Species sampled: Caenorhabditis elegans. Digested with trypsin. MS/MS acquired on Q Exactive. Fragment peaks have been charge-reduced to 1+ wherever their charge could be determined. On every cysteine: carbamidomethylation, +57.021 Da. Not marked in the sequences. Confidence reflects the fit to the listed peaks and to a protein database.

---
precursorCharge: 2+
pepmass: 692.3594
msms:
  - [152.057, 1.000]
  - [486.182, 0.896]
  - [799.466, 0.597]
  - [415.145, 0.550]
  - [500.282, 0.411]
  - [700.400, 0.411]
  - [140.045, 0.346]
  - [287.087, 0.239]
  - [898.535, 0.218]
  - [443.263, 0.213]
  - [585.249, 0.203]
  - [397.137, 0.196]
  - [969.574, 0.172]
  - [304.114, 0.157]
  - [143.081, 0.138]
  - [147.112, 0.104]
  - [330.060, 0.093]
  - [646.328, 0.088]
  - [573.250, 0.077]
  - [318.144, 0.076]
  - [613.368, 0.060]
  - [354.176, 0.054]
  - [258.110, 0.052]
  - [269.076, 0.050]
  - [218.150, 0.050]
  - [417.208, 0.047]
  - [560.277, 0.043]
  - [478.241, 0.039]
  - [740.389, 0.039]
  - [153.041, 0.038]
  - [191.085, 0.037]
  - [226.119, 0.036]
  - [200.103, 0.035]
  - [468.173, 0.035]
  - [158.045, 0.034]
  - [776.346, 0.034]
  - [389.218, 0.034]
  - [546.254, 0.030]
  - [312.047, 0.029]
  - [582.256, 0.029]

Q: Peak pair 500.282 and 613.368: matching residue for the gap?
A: A difference of 113.086 is observed; it matches leucine or isoleucine (L/I), residue mass 113.084.

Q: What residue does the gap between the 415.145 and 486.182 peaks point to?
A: A residue mass of 71.037, that of alanine (A), matches the observed gap of 71.037.

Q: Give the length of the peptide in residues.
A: It contains 13 residues.

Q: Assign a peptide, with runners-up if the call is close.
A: [Formyl]-EEQAVVSLGPQAK
Certainty: 90%

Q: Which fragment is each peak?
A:
147.11,y(1)
218.15,y(2)
443.26,y(4)
500.28,y(5)
613.37,y(6)
700.40,y(7)
799.47,y(8)
898.54,y(9)
969.57,y(10)
158.05,b(1)
287.09,b(2)
415.15,b(3)
486.18,b(4)
585.25,b(5)
269.08,b(2)-H2O
397.14,b(3)-H2O
468.17,b(4)-H2O
200.10,internal QA
226.12,internal PQ
258.11,internal EQ
354.18,internal GPQA

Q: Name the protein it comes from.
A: Small ribosomal subunit protein uS11 (rps-14, P48150), residues 11 to 23.

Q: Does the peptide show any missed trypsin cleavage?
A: It has none.

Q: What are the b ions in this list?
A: b1, b2, b3, b4 and b5.